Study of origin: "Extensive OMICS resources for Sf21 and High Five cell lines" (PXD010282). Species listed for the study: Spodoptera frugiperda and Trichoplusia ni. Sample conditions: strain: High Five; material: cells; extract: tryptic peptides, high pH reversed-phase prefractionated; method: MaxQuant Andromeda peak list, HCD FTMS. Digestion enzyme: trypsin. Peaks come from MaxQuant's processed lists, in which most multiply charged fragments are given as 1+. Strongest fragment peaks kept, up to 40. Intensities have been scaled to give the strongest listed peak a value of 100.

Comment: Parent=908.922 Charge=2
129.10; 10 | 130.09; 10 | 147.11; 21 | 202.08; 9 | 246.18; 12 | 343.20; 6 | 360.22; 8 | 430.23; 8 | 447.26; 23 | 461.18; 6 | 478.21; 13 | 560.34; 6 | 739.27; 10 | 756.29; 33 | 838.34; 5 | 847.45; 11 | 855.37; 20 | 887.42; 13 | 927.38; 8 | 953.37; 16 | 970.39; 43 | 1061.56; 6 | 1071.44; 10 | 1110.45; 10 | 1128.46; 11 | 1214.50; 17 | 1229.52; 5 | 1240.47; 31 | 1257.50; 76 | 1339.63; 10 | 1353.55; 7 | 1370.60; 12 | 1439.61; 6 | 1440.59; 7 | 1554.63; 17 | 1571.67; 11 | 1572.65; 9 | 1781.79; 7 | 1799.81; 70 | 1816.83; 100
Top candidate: (+43.01)-RYDYDVDTGEISNVK
Assignment confidence: 0.85
Mods: carbamylation on the N-terminus
Elemental formula: C77H117N21O30
Cleavages seen: 11 of 14
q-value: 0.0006
Protein match: Regucalcin (LOC113500261, A0A7E5W7X7)
Protein's organism: Trichoplusia ni
Neutral mass: 1815.829 Da
Residues whose order the peaks leave open: R1-D3, Y4-D5
Marked peaks:
y1-H2O	129.10
y1-NH3	130.09
y1	147.11
internal SN	202.08
y2	246.18
y3-NH3	343.20
y3	360.22
y4-NH3	430.23
y4	447.26
b3-NH3	461.18
b3	478.21
y5	560.34
b5-NH3	739.27
b5	756.29
b6-NH3	838.34
y8	847.45
b6	855.37
b7-NH3	953.37
b7	970.39
y10	1061.56
b8	1071.44
b9-H2O	1110.45
b9	1128.46
b10-NH3	1240.47
b10	1257.50
y12	1339.63
b11-NH3	1353.55
b11	1370.60
b12-H2O	1439.61
b12-NH3	1440.59
b13-NH3	1554.63
b13	1571.67
precursor	1816.83